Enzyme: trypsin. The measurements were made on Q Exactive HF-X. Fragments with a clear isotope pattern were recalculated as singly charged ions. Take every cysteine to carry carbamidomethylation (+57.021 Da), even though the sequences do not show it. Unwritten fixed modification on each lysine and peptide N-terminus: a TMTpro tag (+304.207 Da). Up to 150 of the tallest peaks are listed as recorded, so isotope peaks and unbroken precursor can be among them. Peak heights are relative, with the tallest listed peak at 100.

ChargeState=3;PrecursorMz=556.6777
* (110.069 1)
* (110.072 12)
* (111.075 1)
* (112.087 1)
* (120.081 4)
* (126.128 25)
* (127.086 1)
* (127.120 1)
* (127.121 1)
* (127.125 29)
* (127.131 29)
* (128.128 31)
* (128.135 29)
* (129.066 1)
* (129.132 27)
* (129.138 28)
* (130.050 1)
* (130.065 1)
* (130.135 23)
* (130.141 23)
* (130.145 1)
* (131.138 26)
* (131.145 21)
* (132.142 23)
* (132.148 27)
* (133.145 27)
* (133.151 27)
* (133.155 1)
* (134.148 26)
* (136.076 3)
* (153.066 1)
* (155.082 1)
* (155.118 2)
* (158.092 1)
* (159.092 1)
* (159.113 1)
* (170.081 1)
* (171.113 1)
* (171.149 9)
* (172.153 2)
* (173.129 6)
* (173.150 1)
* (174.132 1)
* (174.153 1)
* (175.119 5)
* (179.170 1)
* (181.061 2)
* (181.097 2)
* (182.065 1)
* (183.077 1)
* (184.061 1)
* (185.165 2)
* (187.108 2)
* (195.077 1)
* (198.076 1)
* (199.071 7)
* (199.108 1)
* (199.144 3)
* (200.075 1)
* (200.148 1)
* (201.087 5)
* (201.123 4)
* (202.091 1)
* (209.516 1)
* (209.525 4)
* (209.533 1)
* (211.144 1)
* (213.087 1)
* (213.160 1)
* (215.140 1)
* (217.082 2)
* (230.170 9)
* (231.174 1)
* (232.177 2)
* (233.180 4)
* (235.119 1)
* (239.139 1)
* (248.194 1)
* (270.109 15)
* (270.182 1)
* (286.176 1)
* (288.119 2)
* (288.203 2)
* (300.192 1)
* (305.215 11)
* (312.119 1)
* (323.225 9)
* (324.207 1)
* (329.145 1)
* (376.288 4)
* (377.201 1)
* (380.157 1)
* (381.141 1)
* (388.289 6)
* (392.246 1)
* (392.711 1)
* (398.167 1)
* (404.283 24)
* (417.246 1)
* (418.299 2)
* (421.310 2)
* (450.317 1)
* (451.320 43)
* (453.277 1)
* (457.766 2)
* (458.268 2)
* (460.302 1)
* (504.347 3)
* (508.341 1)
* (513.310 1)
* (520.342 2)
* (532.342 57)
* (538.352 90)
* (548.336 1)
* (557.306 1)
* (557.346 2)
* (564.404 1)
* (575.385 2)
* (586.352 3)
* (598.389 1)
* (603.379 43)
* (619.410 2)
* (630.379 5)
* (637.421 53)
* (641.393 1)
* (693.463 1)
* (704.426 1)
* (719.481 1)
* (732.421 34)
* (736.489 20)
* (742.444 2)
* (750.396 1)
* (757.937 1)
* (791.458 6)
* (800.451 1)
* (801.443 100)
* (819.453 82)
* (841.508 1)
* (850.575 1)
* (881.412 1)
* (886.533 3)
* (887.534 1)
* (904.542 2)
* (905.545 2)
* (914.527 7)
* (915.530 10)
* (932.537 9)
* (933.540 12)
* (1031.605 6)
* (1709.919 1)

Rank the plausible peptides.
VQAESIVVSK (confidence 0.99)

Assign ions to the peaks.
451.320 [y1] | 538.352 [y2] | 637.421 [y3] | 736.489 [y4] | 404.283 [b1] | 532.342 [b2] | 603.379 [b3] | 732.421 [b4] | 819.453 [b5] | 932.537 [b6] | 1031.605 [b7] | 520.342 [y2-H2O] | 619.410 [y3-H2O] | 586.352 [b3-NH3] | 801.443 [b5-H2O] | 914.527 [b6-H2O] | 376.288 [a1] | 504.347 [a2] | 575.385 [a3] | 704.426 [a4] | 791.458 [a5] | 904.542 [a6] | 159.113 [int(VS-CO)] | 171.149 [int(VV-CO)] | 173.129 [int(SI-CO)] | 183.077 [int(AE-H2O)] | 185.165 [int(IV-CO)] | 187.108 [int(VS)] | 199.071 [int(ES-H2O)] | 199.144 [int(VV)] | 201.087 [int(AE)] | 201.123 [int(SI)] | 213.160 [int(IV)] | 217.082 [int(ES)] | 270.109 [int(AES-H2O)] | 286.176 [int(VVS)] | 288.119 [int(AES)] | 300.192 [int(SIV)] | 329.145 [int(QAE)] | 305.215 [intact tag] | 126.128 [reporter ion] | 127.120 [reporter ion] | 127.121 [reporter ion] | 127.125 [reporter ion] | 127.131 [reporter ion] | 128.128 [reporter ion] | 128.135 [reporter ion] | 129.132 [reporter ion] | 129.138 [reporter ion] | 130.135 [reporter ion] | 130.141 [reporter ion] | 130.145 [reporter ion] | 131.138 [reporter ion] | 131.145 [reporter ion] | 132.142 [reporter ion] | 132.148 [reporter ion] | 133.145 [reporter ion] | 133.151 [reporter ion] | 133.155 [reporter ion] | 134.148 [reporter ion] | 172.153 [int(VV-CO) M+1] | 174.132 [int(SI-CO) M+1] | 200.075 [int(ES-H2O) M+1] | 200.148 [int(VV) M+1] | 202.091 [int(AE) M+1]

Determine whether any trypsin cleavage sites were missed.
No missed sites.

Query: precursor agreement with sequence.
Error -0.1 ppm vs. calculated m/z 556.6778.